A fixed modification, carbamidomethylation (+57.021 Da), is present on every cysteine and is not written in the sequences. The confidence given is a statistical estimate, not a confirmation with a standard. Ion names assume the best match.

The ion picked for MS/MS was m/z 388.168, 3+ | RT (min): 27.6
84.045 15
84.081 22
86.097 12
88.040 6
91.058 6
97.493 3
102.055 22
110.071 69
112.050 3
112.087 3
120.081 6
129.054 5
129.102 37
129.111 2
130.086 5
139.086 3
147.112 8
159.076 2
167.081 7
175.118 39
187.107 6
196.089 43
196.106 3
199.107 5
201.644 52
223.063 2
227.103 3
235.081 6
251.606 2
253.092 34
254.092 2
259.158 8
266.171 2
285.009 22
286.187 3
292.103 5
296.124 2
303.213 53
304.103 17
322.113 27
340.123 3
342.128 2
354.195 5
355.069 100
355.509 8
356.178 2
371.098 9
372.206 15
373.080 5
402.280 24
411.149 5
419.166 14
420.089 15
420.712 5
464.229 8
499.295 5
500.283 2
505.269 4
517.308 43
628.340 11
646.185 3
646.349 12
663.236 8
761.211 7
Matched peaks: {"y1 +R": 175.12, "y2 +K": 303.21, "y3 +V": 402.28, "y3^2": 201.64, "y4 +D": 517.31, "y4^2": 259.16, "y5 +E": 646.35, "y6^2 +P": 372.21, "b2 +HD": 253.09, "b3 +S(ph)": 420.09, "b5 +PE": 646.19, "b6 +D": 761.21, "y2-NH3": 286.19, "y4-H2O": 499.30, "y4-NH3": 500.28, "y5-H2O": 628.34, "y8-H3PO4^2": 464.23, "b2-H2O": 235.08, "b3-H3PO4": 322.11, "b4-H3PO4": 419.17, "b6-H3PO4": 663.24, "parent-H3PO4^3": 355.51, "internal PE-CO": 199.11, "internal PE": 227.10, "internal PED": 342.13, "imm. E-H2O": 84.05, "imm. K-NH3": 84.08, "imm. D": 88.04, "imm. E": 102.06, "imm. H": 110.07, "imm. R-NH3": 112.09, "imm. R": 129.11}
Rank 1: HDS(ph)PEDVKR
Assignment confidence: 99%
Could also be: -
Mods: phosphorylation on S3
Matched intensity: 61%
Backbone bonds with an ion: 7 of 8
Precursor neutral mass: 1161.482 Da
Order taken from the database: H1-D2

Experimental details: Species in the dataset: Macaca mulatta and Rattus norvegicus. Proteins were cut into peptides with trypsin. Data acquired on Q Exactive.